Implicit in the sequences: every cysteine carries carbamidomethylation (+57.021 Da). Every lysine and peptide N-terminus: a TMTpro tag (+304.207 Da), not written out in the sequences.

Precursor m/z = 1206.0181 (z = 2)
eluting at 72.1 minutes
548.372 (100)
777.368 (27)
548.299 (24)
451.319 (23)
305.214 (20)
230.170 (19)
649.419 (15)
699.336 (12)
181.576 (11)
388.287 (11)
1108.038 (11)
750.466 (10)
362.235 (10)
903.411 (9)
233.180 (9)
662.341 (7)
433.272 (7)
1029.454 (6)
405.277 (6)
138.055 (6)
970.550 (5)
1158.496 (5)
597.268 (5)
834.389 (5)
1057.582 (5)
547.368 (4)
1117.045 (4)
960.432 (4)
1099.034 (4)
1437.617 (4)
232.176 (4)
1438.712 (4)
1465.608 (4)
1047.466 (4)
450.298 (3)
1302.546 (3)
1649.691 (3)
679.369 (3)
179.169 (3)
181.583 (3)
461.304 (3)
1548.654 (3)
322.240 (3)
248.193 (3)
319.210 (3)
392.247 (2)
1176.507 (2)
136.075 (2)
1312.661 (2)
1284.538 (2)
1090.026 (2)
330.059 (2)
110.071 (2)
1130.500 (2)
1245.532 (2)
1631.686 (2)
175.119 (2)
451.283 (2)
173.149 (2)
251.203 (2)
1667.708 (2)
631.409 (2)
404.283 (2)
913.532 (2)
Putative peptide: GADNDGS[Phospho]GSES[Phospho]GYTTPK - fair, 70%; else GADNDGS[Phospho]GS[Phospho]ESGYTTPK - speculative, 25%
Positional isomers that this scan does not fully resolve.
Protein: FMR1-interacting protein NUFIP2 (Nufip2, Q5F2E7)
Residues: 207-223
Taxon: Mus musculus
Matched peaks for the first candidate:
y1	451.32
y2	548.37
y3	649.42
y4	750.47
y5	913.53
y6	970.55
b1	362.24
b2	433.27
b3	548.30
b4	662.34
b5	777.37
b6	834.39
y3-H2O	631.41
y10-H3PO4	1312.66
b7-H3PO4	903.41
b8-H3PO4	960.43
b9-H3PO4	1047.47
b10-H3PO4	1176.51
a2	405.28
immonium Y	136.08
tag ion	305.21

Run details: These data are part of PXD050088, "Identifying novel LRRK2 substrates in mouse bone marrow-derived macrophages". Material from Mus musculus was analysed. The study asks how the Parkinson's disease-linked LRRK2 G2019S variant, and a kinase-dead D1994A mutant, change LRRK2 substrate phosphorylation in mouse bone marrow-derived macrophages after lysosomal damage. Wild-type and mutant macrophages, untreated or treated with LLOMe, were compared by TMTpro 16-plex proteomics and phosphoproteomics with four replicates per condition. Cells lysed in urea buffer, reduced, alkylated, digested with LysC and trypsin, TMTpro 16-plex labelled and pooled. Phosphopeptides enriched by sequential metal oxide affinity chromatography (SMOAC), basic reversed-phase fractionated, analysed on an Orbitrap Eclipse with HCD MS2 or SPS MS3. Experimental condition: material: bone marrow-derived macrophages. Proteins were subjected to digestion with trypsin. For these measurements the instrument was Orbitrap Eclipse and fragmentation was done by HCD.